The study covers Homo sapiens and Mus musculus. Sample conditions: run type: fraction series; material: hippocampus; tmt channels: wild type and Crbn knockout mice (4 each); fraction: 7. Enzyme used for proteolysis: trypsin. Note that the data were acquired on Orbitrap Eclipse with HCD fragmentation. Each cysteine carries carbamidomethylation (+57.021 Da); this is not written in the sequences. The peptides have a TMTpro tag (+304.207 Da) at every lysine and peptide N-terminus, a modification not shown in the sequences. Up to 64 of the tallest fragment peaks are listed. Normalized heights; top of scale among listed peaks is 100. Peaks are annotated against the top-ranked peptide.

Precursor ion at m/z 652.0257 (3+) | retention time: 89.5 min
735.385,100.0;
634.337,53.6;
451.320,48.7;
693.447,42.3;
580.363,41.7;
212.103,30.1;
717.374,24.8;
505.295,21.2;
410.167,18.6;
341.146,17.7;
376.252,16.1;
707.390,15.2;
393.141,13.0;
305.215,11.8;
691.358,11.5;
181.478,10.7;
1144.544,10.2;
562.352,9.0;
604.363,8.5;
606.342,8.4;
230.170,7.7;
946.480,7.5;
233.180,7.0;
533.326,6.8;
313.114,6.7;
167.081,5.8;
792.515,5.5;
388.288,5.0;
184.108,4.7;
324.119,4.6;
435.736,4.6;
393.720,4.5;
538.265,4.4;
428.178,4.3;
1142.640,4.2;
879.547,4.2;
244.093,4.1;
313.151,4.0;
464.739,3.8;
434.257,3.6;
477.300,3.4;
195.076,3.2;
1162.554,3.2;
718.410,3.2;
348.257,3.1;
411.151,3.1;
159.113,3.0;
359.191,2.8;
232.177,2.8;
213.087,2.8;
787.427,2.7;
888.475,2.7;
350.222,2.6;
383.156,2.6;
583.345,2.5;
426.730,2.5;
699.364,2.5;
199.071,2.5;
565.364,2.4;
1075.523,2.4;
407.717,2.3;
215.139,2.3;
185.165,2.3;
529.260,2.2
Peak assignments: 184.108 (internal PN-CO); 212.103 (internal PN); 244.093 (internal NE); 305.215 (tag ion); 313.151 (internal TPN); 341.146 (internal PNE); 348.257 (a1); 376.252 (b1); 428.178 (internal PNES); 451.320 (y1); 477.300 (a2); 505.295 (b2); 562.352 (y2-H2O); 580.363 (y2); 606.342 (a3); 634.337 (b3); 693.447 (y3); 707.390 (a4); 717.374 (b4-H2O); 735.385 (b4); 792.515 (y4); 879.547 (y5); 946.480 (b6); 1075.523 (b7); 1144.544 (b8-H2O); 1162.554 (b8)
Proposed sequence: AEETPNESVLEK
Est. probability: 99%
Elemental formula: C72[13C]14H142N16[15N]4O30; Error: +0.0 ppm; Explained intensity: 73%; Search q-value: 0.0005; Protein match: Nuclear autoantigenic sperm protein (Nasp, Q99MD9); Location: 476-487; Species: Mus musculus; Measured neutral mass: 1953.055 Da; Stretches of unproven order: P5-N6